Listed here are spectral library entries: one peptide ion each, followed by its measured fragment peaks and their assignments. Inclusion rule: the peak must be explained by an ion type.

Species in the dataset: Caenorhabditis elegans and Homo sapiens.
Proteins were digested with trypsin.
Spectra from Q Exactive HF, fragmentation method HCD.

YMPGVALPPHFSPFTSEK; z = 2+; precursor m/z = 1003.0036
147.113  150 y1
228.135  74 internal GVA
254.150  493 internal PGV
258.145  62 y2-H2O
267.116  234 a2
295.110  75 b2
325.187  744 internal PGVA
363.186  69 y3
438.272  279 internal PGVAL
540.260  57 y9++
548.257  56 b5
566.273  124 internal PPHFS
619.292  71 b6
637.315  272 y11++
708.359  182 y6
795.391  136 y7
855.955  88 y16++
942.451  120 y8
994.490  54 p-NH3++
1063.527  74 b10
1079.518  289 y9
1176.568  184 y10
1255.622  125 y11-H2O
1273.621  1000 y11
1386.696  89 y12
1457.731  80 y13
1710.893  88 y16
Estimated probability: 99%